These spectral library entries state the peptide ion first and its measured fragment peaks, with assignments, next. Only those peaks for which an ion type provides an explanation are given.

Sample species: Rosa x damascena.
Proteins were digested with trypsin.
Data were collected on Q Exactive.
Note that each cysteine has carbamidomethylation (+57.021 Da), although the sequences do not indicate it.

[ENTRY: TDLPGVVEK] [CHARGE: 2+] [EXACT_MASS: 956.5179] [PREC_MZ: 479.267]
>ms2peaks
102.0556 7 (immonium E)
129.1026 61 (y1-H2O)
130.0867 17 (y1-NH3)
147.1130 32 (y1)
189.0871 27 (a2)
217.0822 74 (b2)
254.1502 25 (int(PGV))
258.1461 7 (y2-H2O)
276.1573 6 (y2)
314.6873 20 (y6 2+)
353.2183 15 (int(PGVV))
375.2250 14 (y3)
482.2613 14 (int(PGVVE))
531.3148 15 (y5)
628.3674 100 (y6)
741.4538 20 (y7)
856.4809 6 (y8)
Match probability: 99%

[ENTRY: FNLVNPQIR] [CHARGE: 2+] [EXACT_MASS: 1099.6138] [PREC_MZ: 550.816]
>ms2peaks
101.0713 3 (immonium Q)
120.0811 82 (immonium F)
158.0932 2 (y1-NH3)
175.1190 12 (y1)
185.1647 7 (int(LV-CO))
200.1396 7 (int(NL-CO))
213.1600 3 (int(LV))
226.1186 4 (int(PQ))
228.1358 3 (int(NL))
234.1235 9 (a2)
245.0925 14 (b2-NH3)
257.1614 2 (y4 2+)
262.1187 100 (b2)
288.2025 2 (y2)
314.1804 2 (y5 2+)
327.2032 8 (int(NLV))
339.2030 2 (int(PQI))
340.1626 2 (int(NPQ))
347.2108 2 (a3)
358.1725 2 (b3-NH3)
375.2029 25 (b3)
496.2887 9 (y4-NH3)
513.3148 55 (y4)
610.3330 8 (y5-NH3)
627.3574 95 (y5)
726.4263 71 (y6)
839.5109 52 (y7)
953.5532 13 (y8)
Match probability: 99%

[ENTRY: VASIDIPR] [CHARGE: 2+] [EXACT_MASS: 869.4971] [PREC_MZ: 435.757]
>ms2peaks
112.0876 2 (immonium R-NH3)
143.1181 72 (a2)
158.0927 2 (y1-NH3)
171.1131 47 (b2)
173.1288 45 (int(SI-CO))
175.1196 12 (y1)
183.1129 19 (int(SI-H2O))
201.1228 14 (int(SI))
255.1447 19 (y2-NH3)
377.2152 23 (y7-H2O 2+)
385.2567 3 (y3)
482.2732 8 (y4-H2O)
500.2834 100 (y4)
700.4002 94 (y6)
753.4241 13 (y7-H2O)
771.4365 32 (y7)
Match probability: 99%

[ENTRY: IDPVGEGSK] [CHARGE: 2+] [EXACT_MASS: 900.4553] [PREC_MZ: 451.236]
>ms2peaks
102.0555 15 (immonium E)
129.1025 63 (y1-H2O)
130.0866 17 (y1-NH3)
147.1134 19 (y1)
159.0770 6 (int(GE-CO))
169.1340 44 (int(PV-CO))
185.0926 5 (int(DP-CO))
187.0721 4 (int(GE))
197.1292 21 (int(PV))
201.1234 35 (a2)
213.0881 6 (int(DP))
229.1180 30 (b2)
230.1147 16 (y5-H2O 2+)
291.1670 15 (y3)
337.1798 94 (y7 2+)
383.1931 5 (int(PVGE))
420.2087 6 (y4)
477.2313 71 (y5)
576.2983 39 (y6)
655.3373 7 (y7-H2O)
673.3527 100 (y7)
788.3743 8 (y8)
Match probability: 99%

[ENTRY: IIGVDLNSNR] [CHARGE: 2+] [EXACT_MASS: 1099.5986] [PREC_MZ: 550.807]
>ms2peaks
129.1024 16 (int(GV-CO))
143.1180 2 (int(IG-CO))
157.0974 2 (int(GV))
158.0928 1 (y1-NH3)
171.1137 4 (int(IG))
175.1193 8 (y1)
199.1808 61 (a2)
227.1755 15 (b2)
270.1810 2 (int(IGV))
284.1972 10 (b3)
376.1943 1 (y3)
385.2081 2 (int(IGVD))
473.2090 2 (y4-NH3)
490.2368 6 (y4)
542.2938 1 (prec-NH3 2+)
586.2919 1 (y5-NH3)
603.3217 22 (y5)
701.3161 2 (y6-NH3)
718.3489 28 (y6)
817.4214 6 (y7)
857.4049 5 (y8-NH3)
874.4379 100 (y8)
987.5256 11 (y9)
Match probability: 99%